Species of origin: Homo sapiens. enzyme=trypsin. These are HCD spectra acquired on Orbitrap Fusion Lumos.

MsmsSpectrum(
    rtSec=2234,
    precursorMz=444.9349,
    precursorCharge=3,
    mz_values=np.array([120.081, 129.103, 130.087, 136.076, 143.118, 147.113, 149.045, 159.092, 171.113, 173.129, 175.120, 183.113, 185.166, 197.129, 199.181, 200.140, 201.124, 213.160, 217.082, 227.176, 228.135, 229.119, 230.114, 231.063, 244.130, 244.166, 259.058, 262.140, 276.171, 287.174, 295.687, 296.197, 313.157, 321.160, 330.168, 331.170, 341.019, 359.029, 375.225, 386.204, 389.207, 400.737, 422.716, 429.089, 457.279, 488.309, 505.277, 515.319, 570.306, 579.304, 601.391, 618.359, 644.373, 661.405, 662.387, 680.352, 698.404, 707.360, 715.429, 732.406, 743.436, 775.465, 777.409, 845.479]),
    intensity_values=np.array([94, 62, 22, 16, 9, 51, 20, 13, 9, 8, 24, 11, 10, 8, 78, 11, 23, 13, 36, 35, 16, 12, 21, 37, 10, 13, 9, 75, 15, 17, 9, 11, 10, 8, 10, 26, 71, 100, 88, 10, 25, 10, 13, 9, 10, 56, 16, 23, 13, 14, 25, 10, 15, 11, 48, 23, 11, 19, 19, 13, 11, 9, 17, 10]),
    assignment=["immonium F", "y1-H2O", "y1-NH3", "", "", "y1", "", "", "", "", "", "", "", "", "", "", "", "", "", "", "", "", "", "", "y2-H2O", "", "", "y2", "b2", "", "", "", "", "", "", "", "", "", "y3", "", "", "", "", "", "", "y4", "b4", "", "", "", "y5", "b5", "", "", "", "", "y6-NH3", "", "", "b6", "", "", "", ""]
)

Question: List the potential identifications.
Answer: FKTQLNLLLDK
ID confidence: 99%

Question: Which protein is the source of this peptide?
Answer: Unconventional myosin-VI (MYO6, Q9UM54), residues 647 to 657.

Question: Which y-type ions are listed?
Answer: y1, y2, y3, y4 and y5.

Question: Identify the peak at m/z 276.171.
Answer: m/z 276.171 is due to b2, that is, the first 2 residues (FK), charge 1+.

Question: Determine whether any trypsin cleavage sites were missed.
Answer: The chain stayed uncut after K2, which makes 1.